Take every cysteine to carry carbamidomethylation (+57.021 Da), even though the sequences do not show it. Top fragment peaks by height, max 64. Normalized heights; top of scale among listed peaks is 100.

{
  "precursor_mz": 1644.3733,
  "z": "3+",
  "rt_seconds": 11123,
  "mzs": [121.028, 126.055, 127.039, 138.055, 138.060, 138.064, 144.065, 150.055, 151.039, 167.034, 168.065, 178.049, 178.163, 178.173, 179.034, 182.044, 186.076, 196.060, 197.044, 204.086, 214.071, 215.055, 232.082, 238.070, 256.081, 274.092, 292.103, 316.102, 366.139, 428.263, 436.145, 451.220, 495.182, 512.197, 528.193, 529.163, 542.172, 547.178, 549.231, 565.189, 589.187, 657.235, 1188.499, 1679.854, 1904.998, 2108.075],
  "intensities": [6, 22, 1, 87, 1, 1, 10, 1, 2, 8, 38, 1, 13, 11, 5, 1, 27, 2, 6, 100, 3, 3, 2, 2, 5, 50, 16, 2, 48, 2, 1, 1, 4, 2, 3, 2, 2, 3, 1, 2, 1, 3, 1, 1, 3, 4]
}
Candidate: no peptide assigned

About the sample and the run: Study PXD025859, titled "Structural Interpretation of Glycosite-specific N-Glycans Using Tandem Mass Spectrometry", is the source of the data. The sample: organism: Mus musculus; material: brain; treatment: untreated; extract: C18 desalting, MAX then HILIC glycopeptide enrichment. The protease used was trypsin. Tandem mass spectra were obtained on Orbitrap Fusion Lumos by means of HCD fragmentation.